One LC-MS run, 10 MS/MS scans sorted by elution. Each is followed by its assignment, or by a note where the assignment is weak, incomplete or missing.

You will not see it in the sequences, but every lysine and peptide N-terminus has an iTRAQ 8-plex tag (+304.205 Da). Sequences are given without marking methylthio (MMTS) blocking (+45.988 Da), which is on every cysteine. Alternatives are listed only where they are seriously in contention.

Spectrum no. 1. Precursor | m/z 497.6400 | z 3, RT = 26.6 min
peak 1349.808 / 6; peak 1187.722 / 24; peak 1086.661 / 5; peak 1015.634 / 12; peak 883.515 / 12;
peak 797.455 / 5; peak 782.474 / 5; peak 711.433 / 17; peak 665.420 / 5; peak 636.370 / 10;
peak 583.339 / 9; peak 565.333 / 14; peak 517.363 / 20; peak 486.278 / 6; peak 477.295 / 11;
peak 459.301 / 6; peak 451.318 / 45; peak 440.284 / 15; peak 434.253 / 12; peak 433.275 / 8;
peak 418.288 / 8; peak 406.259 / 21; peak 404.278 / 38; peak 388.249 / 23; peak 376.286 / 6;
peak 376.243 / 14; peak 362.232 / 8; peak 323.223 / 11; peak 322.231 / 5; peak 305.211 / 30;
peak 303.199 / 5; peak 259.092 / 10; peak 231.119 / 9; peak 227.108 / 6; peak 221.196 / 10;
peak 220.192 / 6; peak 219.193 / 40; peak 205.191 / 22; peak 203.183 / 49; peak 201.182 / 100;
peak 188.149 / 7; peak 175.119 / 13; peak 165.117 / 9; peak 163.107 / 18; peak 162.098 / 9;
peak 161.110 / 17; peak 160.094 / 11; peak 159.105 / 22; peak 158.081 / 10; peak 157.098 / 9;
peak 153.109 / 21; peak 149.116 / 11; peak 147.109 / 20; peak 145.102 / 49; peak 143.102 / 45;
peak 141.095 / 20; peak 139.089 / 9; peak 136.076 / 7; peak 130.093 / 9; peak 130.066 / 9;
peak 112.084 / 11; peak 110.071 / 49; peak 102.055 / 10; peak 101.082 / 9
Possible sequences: unassigned
Measured neutral mass: 1489.898 Da

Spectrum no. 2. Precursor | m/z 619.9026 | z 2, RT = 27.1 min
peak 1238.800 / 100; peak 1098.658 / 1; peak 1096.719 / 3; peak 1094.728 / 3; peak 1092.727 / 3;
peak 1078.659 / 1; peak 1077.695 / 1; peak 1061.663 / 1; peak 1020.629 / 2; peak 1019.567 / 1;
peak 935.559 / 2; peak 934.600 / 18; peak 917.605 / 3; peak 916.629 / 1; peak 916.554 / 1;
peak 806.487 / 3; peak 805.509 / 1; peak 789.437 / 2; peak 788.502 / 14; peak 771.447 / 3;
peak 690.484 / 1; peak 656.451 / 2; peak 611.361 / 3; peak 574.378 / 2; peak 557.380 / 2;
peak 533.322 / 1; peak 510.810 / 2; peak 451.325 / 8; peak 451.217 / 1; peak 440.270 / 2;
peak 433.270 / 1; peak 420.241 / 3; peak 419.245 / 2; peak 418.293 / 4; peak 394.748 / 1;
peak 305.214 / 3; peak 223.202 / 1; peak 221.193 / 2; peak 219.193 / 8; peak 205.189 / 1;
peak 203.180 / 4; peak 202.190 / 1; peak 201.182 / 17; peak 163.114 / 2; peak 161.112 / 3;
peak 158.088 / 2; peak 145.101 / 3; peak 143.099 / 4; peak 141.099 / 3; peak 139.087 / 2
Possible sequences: no confident match
Measured neutral mass: 1237.791 Da

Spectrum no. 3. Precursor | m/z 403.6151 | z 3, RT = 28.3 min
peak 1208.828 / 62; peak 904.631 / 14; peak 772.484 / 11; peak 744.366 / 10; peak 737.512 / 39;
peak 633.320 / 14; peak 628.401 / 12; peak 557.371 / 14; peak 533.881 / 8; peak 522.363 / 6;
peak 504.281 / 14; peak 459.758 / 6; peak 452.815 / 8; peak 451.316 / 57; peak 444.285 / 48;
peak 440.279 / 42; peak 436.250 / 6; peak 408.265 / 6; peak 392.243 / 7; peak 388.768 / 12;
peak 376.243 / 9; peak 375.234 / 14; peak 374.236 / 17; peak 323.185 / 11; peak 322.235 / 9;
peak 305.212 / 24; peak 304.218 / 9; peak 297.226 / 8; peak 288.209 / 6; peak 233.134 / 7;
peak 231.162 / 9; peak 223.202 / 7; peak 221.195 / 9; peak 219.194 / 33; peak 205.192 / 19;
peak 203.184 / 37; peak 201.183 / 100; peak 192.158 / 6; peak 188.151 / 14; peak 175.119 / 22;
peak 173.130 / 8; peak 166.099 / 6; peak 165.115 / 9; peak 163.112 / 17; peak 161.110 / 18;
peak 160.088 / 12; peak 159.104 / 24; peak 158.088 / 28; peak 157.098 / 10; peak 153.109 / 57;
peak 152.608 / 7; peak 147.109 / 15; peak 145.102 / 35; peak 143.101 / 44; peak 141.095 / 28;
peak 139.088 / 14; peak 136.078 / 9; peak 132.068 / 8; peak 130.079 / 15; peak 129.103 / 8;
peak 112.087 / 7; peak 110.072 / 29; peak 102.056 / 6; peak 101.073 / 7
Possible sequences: unidentified
Measured neutral mass: 1207.823 Da

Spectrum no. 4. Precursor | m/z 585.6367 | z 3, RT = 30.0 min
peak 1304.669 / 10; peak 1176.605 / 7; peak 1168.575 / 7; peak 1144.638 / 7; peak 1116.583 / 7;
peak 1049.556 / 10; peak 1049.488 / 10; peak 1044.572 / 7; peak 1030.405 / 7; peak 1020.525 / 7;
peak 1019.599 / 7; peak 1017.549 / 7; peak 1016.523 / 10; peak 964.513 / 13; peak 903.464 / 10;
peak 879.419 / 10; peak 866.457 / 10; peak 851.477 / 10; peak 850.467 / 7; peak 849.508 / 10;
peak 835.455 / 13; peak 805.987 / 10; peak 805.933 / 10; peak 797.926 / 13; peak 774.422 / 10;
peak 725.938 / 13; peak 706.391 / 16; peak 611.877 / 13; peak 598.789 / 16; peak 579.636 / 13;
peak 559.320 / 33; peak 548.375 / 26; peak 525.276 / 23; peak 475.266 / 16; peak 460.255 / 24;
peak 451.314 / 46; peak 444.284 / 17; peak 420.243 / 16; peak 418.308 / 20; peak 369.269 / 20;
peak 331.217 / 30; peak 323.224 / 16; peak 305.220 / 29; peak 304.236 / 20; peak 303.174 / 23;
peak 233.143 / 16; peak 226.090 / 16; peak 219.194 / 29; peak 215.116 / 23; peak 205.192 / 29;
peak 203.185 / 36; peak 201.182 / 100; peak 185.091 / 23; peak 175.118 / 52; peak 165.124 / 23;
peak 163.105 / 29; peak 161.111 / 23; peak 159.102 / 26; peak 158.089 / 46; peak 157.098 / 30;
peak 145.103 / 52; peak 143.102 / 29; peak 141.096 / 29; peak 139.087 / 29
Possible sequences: not identified
Measured neutral mass: 1753.888 Da

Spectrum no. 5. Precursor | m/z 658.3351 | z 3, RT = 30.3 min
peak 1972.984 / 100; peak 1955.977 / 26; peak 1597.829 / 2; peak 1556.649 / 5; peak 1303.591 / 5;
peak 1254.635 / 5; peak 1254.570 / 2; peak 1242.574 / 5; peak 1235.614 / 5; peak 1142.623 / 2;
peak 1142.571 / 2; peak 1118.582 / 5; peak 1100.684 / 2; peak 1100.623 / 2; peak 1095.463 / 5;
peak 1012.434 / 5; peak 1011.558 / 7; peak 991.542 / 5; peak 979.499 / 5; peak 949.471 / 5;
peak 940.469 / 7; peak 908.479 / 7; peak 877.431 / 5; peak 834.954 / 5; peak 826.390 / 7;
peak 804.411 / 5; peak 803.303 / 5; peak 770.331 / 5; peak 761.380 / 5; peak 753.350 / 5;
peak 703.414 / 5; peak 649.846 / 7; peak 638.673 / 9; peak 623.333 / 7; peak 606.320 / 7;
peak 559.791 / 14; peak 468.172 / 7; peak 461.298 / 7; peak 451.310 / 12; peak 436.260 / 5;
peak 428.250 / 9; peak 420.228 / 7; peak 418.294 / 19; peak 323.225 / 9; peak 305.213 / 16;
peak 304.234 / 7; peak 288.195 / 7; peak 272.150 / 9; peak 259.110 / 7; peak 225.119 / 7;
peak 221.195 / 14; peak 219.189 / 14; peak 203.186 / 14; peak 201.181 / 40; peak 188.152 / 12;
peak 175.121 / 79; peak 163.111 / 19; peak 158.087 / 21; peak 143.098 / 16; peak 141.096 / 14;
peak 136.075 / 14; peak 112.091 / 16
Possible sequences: no peptide assigned
Measured neutral mass: 1971.983 Da

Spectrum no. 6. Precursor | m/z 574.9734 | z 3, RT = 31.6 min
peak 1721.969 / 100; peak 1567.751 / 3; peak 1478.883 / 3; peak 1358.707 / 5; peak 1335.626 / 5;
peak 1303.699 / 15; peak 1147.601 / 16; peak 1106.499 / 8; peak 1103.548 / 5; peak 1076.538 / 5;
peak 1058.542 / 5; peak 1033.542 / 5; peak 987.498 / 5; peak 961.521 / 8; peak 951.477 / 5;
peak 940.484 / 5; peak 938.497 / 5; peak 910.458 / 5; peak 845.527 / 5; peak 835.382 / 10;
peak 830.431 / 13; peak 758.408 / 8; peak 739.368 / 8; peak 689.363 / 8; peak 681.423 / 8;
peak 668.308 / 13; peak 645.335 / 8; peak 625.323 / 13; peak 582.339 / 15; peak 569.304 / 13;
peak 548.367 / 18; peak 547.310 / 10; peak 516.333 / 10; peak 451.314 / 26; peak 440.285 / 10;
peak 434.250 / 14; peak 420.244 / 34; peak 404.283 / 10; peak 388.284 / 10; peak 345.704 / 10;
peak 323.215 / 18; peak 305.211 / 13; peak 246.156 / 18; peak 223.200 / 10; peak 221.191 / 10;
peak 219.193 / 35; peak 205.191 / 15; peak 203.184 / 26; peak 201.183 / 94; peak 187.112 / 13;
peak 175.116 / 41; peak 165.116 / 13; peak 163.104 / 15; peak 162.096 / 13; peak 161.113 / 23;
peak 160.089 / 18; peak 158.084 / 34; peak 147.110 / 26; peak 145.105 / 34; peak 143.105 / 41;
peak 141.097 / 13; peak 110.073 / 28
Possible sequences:
1. DNRVVTMEVEAR (weak, 45%)
2. something else (weak, 55%)
Measured neutral mass: 1721.898 Da
Annotation:
peak 1721.969 / 100 "n/a"; peak 1567.751 / 3 "n/a"; peak 1478.883 / 3 "n/a"; peak 1358.707 / 5 "n/a"; peak 1335.626 / 5 "n/a";
peak 1303.699 / 15 "y11"; peak 1147.601 / 16 "n/a"; peak 1106.499 / 8 "n/a"; peak 1103.548 / 5 "n/a"; peak 1076.538 / 5 "n/a";
peak 1058.542 / 5 "n/a"; peak 1033.542 / 5 "y9"; peak 987.498 / 5 "n/a"; peak 961.521 / 8 "n/a"; peak 951.477 / 5 "n/a";
peak 940.484 / 5 "n/a"; peak 938.497 / 5 "n/a"; peak 910.458 / 5 "n/a"; peak 845.527 / 5 "n/a"; peak 835.382 / 10 "y7";
peak 830.431 / 13 "n/a"; peak 758.408 / 8 "n/a"; peak 739.368 / 8 "n/a"; peak 689.363 / 8 "n/a"; peak 681.423 / 8 "n/a";
peak 668.308 / 13 "n/a"; peak 645.335 / 8 "n/a"; peak 625.323 / 13 "b8^2"; peak 582.339 / 15 "n/a"; peak 569.304 / 13 "prec-17^3";
peak 548.367 / 18 "n/a"; peak 547.310 / 10 "n/a"; peak 516.333 / 10 "n/a"; peak 451.314 / 26 "n/a"; peak 440.285 / 10 "n/a";
peak 434.250 / 14 "n/a"; peak 420.244 / 34 "b1"; peak 404.283 / 10 "n/a"; peak 388.284 / 10 "n/a"; peak 345.704 / 10 "n/a";
peak 323.215 / 18 "n/a"; peak 305.211 / 13 "cleaved tag"; peak 246.156 / 18 "y2"; peak 223.200 / 10 "n/a"; peak 221.191 / 10 "n/a";
peak 219.193 / 35 "n/a"; peak 205.191 / 15 "n/a"; peak 203.184 / 26 "n/a"; peak 201.183 / 94 "n/a"; peak 187.112 / 13 "n/a";
peak 175.116 / 41 "y1"; peak 165.116 / 13 "n/a"; peak 163.104 / 15 "n/a"; peak 162.096 / 13 "n/a"; peak 161.113 / 23 "n/a";
peak 160.089 / 18 "n/a"; peak 158.084 / 34 "n/a"; peak 147.110 / 26 "n/a"; peak 145.105 / 34 "n/a"; peak 143.105 / 41 "n/a";
peak 141.097 / 13 "n/a"; peak 110.073 / 28 "n/a"

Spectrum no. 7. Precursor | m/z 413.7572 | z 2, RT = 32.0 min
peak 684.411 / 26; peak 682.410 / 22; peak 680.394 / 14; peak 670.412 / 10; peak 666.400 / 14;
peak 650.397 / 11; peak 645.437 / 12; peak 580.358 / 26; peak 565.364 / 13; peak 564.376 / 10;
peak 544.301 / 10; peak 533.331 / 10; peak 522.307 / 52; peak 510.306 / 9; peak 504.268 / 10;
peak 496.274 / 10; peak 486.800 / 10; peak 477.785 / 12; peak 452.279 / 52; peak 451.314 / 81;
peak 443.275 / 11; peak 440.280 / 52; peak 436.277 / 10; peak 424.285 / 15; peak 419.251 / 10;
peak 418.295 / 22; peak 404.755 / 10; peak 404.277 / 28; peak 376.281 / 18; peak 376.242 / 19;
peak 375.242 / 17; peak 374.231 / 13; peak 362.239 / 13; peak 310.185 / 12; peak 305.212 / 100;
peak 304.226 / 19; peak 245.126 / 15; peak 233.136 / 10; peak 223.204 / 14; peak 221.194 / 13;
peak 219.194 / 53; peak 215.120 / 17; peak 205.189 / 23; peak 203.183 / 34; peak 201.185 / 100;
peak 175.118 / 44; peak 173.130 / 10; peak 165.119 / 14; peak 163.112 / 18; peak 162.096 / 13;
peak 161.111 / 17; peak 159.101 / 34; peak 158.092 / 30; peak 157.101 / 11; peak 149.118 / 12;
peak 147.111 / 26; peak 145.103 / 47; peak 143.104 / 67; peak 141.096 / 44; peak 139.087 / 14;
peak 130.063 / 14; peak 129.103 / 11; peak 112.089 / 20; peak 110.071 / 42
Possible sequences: unidentified
Measured neutral mass: 825.500 Da

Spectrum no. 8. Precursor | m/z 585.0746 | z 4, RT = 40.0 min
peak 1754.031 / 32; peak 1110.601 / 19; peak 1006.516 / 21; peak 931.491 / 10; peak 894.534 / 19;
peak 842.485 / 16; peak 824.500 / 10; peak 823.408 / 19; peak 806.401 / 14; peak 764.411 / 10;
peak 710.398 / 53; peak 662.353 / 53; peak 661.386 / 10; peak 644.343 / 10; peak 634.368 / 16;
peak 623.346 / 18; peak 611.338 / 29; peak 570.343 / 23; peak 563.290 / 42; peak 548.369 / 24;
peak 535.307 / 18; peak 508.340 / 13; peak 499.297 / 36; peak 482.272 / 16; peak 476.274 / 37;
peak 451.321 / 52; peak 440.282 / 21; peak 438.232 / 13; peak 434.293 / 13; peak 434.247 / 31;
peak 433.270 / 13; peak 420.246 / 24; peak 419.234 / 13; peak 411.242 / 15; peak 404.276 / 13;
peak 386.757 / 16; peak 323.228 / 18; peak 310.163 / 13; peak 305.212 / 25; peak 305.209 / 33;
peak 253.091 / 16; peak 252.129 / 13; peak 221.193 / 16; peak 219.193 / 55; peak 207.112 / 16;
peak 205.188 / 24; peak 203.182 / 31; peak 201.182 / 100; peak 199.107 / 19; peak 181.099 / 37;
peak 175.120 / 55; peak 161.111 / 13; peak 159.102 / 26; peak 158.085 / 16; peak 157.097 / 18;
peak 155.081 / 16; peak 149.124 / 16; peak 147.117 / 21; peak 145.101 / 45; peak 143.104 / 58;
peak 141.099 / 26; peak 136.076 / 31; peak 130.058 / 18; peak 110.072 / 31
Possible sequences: no reliable match
Measured neutral mass: 2336.269 Da

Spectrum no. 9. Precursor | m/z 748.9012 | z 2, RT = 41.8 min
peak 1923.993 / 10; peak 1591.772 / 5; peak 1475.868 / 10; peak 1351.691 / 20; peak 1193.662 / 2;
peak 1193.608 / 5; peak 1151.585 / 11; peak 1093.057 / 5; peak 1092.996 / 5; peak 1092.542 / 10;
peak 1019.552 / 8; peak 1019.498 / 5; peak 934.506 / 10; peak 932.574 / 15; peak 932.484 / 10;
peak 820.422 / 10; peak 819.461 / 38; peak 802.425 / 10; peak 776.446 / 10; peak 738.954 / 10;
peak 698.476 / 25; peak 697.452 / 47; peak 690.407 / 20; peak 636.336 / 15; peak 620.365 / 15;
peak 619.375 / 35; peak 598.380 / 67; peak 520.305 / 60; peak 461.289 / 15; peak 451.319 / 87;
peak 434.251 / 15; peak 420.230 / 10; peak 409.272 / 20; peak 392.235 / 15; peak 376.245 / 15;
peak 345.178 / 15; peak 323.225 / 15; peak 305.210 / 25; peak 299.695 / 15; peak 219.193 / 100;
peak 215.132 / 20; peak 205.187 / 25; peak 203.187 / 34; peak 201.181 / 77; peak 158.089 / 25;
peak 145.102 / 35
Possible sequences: no reliable match
Measured neutral mass: 1495.788 Da

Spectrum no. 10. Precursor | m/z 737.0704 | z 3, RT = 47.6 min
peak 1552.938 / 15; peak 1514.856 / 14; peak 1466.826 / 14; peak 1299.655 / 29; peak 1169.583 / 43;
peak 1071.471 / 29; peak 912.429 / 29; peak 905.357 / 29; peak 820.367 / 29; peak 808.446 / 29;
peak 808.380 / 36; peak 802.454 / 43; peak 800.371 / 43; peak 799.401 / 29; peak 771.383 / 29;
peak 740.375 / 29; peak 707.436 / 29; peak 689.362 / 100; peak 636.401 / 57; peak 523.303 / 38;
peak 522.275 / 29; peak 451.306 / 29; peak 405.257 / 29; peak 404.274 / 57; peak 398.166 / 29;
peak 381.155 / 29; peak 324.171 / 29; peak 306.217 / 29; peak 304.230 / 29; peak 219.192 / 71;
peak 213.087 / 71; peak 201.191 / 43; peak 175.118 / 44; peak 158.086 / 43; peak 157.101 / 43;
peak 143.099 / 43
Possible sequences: no confident match
Measured neutral mass: 2208.189 Da

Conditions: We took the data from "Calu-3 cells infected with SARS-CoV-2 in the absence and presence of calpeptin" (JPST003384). The sample analysed here came from Homo sapiens. Sample conditions: strain: Calu-3; material: cells. Cleaved with trypsin. Recorded on TripleTOF 5600.